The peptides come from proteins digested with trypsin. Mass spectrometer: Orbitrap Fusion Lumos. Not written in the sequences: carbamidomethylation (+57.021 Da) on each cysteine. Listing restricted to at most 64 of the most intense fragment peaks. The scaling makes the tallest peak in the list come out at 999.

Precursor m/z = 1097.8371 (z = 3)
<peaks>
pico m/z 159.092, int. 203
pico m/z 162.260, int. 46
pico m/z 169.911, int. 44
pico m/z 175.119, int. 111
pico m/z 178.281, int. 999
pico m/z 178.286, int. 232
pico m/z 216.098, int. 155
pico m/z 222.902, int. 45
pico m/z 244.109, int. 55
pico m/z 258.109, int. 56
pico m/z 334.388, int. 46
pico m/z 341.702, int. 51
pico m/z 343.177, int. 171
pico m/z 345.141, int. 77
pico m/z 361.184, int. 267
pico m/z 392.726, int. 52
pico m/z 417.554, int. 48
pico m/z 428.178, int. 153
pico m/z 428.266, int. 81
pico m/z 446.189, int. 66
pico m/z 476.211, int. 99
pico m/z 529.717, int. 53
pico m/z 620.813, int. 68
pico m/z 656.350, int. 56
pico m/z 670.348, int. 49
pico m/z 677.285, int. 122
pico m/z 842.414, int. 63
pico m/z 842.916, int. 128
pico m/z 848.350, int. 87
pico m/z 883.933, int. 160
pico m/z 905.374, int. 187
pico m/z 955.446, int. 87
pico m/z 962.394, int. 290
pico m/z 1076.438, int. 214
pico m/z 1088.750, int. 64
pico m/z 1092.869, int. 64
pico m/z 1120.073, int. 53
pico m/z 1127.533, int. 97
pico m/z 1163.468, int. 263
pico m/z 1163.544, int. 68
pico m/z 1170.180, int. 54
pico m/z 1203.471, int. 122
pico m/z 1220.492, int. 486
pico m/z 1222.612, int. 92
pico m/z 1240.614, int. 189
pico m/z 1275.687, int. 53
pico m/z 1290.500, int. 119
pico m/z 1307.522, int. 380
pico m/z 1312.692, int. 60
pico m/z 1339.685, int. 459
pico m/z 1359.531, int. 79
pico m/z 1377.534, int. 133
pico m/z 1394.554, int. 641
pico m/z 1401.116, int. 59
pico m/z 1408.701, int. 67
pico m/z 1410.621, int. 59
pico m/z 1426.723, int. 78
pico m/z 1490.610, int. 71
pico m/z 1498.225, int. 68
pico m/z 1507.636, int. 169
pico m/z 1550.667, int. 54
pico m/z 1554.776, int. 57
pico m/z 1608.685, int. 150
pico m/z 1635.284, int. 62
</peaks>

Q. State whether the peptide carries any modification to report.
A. Yes, it has oxidation on M7.

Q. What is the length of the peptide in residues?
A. Residues: 32.

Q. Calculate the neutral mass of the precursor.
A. Take the m/z, subtract 1.00728, multiply what remains by 3, and you get 3290.489 Da.

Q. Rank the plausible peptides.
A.
#1 VGWLTNM[+15.9949]HATLVSQETLSSGSNGGGNSNDGER: near certain, 98%

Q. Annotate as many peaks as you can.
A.
175.12,y1
361.18,y3
476.21,y4
677.29,y6
848.35,y8
905.37,y9
962.39,y10
1076.44,y11
1163.47,y12
1220.49,y13
1307.52,y14
1394.55,y15
1507.64,y16
1608.69,y17
343.18,b3
955.45,b8
1127.53,b10
1240.61,b11
620.81,b11(2+)
1339.69,b12
670.35,b12(2+)
1426.72,b13
1554.78,b14
842.41,b15(2+)
529.72,y11-H2O(2+)
1203.47,y13-NH3
1290.50,y14-NH3
1377.53,y15-NH3
1490.61,y16-NH3
1222.61,b11-H2O
1275.69,b12-CH4SO
1408.70,b13-H2O
883.93,b16-H2O(2+)
216.10,int(TN)
244.11,int(GW)
258.11,int(QE)
345.14,int(SQE)
446.19,int(SQET)
159.09,Imm-W